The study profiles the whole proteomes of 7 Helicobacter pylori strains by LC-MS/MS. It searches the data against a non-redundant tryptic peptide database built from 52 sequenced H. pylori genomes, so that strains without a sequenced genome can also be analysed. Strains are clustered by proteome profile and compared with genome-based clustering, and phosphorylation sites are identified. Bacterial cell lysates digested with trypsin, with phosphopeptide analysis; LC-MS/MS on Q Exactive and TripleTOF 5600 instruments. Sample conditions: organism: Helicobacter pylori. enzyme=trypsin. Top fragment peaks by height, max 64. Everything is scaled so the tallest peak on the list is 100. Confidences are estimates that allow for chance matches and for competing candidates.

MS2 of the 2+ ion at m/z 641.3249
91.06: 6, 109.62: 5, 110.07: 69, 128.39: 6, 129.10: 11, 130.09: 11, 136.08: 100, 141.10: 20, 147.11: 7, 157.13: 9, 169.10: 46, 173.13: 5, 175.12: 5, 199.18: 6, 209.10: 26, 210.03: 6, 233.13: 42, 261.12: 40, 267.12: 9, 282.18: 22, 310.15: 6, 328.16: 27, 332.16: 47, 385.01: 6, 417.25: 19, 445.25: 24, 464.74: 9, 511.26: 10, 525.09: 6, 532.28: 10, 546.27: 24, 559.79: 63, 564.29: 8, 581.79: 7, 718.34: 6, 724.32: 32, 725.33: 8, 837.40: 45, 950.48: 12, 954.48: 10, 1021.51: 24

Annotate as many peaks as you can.
328.16 y3 +HAT | 564.29 y5 +HV | 724.32 y6 +C[Carbamidomethyl] | 837.40 y7 +I | 950.48 y8 +I | 1021.51 y9 +A | 511.26 y9²⁺ | 559.79 y10²⁺ +P | 261.12 b2 +YP | 332.16 b3 +A | 445.25 b4 +I | 954.48 b8 | 546.27 b9²⁺ +H | 581.79 b10²⁺ +A | 310.15 y3-H2O | 233.13 a2 | 417.25 a4 | 141.10 internal PA-CO | 169.10 internal PA | 209.10 internal HA | 282.18 internal PAI | 110.07 immonium H | 136.08 immonium Y

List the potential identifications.
YPAIIC[Carbamidomethyl]HVHAT
Reliability: almost certain

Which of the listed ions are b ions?
b2, b3, b4, b8, b9 and b10.

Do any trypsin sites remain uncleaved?
No missed cleavages.

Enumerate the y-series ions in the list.
y3, y5, y6, y7, y8, y9 and y10.